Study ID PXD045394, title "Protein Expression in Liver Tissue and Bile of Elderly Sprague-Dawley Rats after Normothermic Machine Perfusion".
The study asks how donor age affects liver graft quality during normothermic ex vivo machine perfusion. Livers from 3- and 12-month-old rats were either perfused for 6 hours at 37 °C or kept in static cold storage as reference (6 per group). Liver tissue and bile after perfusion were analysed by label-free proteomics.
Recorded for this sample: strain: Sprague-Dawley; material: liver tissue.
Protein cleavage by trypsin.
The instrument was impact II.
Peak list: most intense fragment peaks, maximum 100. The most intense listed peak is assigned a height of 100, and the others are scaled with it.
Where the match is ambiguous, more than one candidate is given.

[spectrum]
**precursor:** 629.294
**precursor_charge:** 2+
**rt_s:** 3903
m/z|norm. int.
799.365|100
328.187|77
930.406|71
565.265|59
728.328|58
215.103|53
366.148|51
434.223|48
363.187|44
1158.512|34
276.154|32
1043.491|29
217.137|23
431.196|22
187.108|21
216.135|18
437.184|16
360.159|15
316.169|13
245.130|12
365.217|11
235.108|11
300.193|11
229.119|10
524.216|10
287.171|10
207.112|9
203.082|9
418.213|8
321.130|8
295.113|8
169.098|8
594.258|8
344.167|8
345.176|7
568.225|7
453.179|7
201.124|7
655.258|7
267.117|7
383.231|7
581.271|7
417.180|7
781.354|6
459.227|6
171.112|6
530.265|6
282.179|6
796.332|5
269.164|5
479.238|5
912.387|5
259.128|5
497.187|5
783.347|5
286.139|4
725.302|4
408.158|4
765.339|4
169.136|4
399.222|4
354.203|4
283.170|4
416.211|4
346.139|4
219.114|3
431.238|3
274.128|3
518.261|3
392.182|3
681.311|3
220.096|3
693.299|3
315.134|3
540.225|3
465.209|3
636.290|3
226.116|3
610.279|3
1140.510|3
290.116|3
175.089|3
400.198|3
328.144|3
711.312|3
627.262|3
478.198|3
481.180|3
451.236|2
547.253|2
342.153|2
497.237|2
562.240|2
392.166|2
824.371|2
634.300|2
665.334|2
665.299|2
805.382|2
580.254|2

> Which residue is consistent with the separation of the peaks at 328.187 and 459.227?
The interval measures 131.040 and matches methionine (M), residue mass 131.040.

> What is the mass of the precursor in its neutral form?
1256.573 Da [(m/z − 1.00728) × 2].

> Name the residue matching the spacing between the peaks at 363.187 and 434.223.
The gap equals 71.036 and corresponds to alanine (A), which has a residue mass of 71.037.

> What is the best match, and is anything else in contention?
VDLMAYMASKE (0.99)

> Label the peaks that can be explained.
187.108,a2
201.124,int DL-CO
207.112,int AY-CO
215.103,b2
216.135,int SK
217.137,int LM-CO
229.119,int DL
235.108,int AY
245.130,int LM
259.128,y2-NH3
267.117,int YM-CO
274.128,y5-H2O²⁺
276.154,y2
287.171,int ASK
290.116,int MAS
295.113,int YM
300.193,a3
316.169,int LMA
328.187,b3
345.176,y3-H2O
360.159,int DLM
363.187,y3
366.148,int MAY
416.211,y4-H2O
418.213,int MASK
431.196,int DLMA
434.223,y4
437.184,int AYMA
453.179,int YMAS
459.227,b4
497.187,int MAYM
530.265,b5
547.253,y5-H2O
565.265,y5
728.328,y6
781.354,y7-H2O
799.365,y7
824.371,b7
930.406,y8
1043.491,y9
1140.510,y10-H2O
1158.512,y10

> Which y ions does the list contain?
y2, y3, y4, y5, y6, y7, y8, y9 and y10.

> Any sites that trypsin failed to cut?
Yes, 1: after K10.

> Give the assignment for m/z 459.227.
m/z: 459.227 | Ion: b4 | Description: the first 4 residues (VDLM), charge 1+

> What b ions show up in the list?
b2, b3, b4, b5 and b7.